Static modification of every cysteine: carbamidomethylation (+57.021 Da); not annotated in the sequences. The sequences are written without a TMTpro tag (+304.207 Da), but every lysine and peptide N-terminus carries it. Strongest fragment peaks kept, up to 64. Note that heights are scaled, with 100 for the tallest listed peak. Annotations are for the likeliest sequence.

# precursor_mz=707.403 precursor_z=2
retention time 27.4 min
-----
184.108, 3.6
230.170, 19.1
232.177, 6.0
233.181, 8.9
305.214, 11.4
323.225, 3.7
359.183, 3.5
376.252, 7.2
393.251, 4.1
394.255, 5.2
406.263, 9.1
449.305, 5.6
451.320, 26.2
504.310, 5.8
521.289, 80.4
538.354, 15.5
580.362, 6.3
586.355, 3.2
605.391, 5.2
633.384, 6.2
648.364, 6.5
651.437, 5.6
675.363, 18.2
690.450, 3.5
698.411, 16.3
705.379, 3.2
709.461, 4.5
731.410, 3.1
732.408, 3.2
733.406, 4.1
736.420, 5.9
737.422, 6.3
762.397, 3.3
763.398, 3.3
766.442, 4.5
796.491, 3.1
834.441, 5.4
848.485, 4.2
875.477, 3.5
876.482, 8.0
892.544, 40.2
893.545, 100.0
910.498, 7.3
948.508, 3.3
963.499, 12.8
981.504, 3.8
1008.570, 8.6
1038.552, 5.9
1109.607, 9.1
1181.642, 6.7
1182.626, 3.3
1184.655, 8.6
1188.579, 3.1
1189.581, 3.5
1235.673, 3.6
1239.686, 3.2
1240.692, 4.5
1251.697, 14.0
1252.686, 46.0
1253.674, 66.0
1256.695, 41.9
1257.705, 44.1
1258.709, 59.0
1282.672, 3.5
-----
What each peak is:
m/z 305.214: intact tag
m/z 376.252: b_1
m/z 451.320: y_1
m/z 504.310: b_2
m/z 580.362: y_2
m/z 648.364: b_4
m/z 766.442: y_3
m/z 834.441: b_5
m/z 910.498: y_5
m/z 1038.552: y_6
Best hit: AQGSWEK
Estimated confidence: good, 90%
Molecular formula: C51[13C]14H102N12[15N]4O18 | Explained intensity: 10% | Cleavages seen: 5 of 6 | From protein: TBC1 domain family, member 19 (Tbc1d19, Q8VDV7) | Residues: 97-103 | Precursor neutral mass: 1412.791 Da | Order taken from the database: G3-S4

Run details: The sample derives from Mus musculus. Recorded for this sample: extract: streptavidin-enriched biotinylated proteins; fraction: fraction 6. Protease for the digest: trypsin. The method of fragmentation was HCD.